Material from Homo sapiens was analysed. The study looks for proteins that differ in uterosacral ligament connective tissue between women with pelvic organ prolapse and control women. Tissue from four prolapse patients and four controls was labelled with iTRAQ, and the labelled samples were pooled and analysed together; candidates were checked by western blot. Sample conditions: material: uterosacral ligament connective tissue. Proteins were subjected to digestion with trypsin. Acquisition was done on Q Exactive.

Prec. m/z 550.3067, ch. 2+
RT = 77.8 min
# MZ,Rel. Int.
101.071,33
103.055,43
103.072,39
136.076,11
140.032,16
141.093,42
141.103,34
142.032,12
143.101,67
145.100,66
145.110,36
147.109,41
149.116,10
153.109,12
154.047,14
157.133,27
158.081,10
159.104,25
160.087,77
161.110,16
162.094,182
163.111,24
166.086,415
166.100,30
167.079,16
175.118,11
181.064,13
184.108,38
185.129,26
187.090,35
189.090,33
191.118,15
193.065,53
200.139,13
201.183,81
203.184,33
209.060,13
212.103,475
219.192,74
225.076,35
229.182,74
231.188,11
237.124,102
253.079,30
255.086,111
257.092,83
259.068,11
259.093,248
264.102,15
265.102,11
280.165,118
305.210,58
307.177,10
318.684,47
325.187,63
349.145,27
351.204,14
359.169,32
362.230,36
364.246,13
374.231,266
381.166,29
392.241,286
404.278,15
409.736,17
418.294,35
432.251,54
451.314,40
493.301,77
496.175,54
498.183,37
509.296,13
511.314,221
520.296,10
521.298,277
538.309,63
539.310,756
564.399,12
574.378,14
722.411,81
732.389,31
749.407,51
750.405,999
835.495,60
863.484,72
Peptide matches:
1. [iTRAQ8plex]-SFPNLAF (prob. 90%)
Modifications: an iTRAQ 8-plex tag on the N-terminus
Formula: C46[13C]7H78N11[15N]O13
Error: -2.5 ppm
Share of listed intensity explained: 58%
Backbone bonds with an ion: 5 of 6
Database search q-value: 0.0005
Measured neutral mass: 1098.599 Da
Peptide ends: one end was not made by the enzyme
Stretches of unproven order: P3-N4
Assignments: LA-CO internal at 157.13 | y1+ at 166.09 | PN-CO internal at 184.11 | LA internal at 185.13 | PN internal at 212.10 | y2+ at 237.12 | cleaved tag at 305.21 | PNL internal at 325.19 | FPN internal at 359.17 | a1+ at 364.25 | b1+ at 392.24 | a2+ at 511.31 | b2-H2O+ at 521.30 | b2+ at 539.31 | a4+ at 722.41 | b4-H2O+ at 732.39 | b4+ at 750.41 | a5+ at 835.50 | b5+ at 863.48